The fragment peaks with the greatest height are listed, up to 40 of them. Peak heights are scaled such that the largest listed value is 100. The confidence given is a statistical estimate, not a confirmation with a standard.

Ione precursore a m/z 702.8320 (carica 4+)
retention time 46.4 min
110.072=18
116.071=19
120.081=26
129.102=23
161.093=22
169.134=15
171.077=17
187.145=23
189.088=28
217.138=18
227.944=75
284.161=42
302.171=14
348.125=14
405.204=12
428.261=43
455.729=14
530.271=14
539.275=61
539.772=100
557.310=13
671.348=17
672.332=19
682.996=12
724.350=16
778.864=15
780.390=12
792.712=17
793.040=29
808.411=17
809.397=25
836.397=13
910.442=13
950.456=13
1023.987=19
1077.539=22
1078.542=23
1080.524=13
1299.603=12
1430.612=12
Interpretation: STLMDTLFNTKFESDPATHN(deam)EPGVR
Est. probability: 98%
Modified residues: deamidation on N20
Elemental formula: C121H186N32O43S
Calculated monoisotopic mass: 2807.3072 Da
Share of listed intensity explained: 63%
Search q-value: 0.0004
Measured neutral mass: 2807.299 Da
Order not shown by the fragments: S1-T2, D5-T6, N9-K11, F12-S14, P16-A17, P22-R25
Marked peaks:
110.072=18 "Imm-H"
116.071=19 "?"
120.081=26 "Imm-F"
129.102=23 "?"
161.093=22 "a2"
169.134=15 "?"
171.077=17 "b2-H2O"
187.145=23 "?"
189.088=28 "b2"
217.138=18 "?"
227.944=75 "?"
284.161=42 "b3-H2O"
302.171=14 "b3"
348.125=14 "internal MDT"
405.204=12 "y7²⁺"
428.261=43 "y4"
455.729=14 "y8²⁺"
530.271=14 "?"
539.275=61 "?"
539.772=100 "y10²⁺"
557.310=13 "y5"
671.348=17 "?"
672.332=19 "y6"
682.996=12 "y18³⁺"
724.350=16 "?"
778.864=15 "y14²⁺"
780.390=12 "?"
792.712=17 "y21³⁺"
793.040=29 "y21³⁺ iso1"
808.411=17 "b14²⁺"
809.397=25 "y7"
836.397=13 "y22³⁺"
910.442=13 "y8"
950.456=13 "y17²⁺"
1023.987=19 "y18²⁺"
1077.539=22 "?"
1078.542=23 "y10"
1080.524=13 "y19²⁺"
1299.603=12 "?"
1430.612=12 "?"

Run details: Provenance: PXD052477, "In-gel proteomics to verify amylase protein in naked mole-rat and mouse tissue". Species in the dataset: Mus musculus and Heterocephalus glaber. Sample details: extract: in-gel tryptic digest. Protein digestion was performed with trypsin. Note that the data were acquired on Orbitrap Exploris 480 with HCD fragmentation.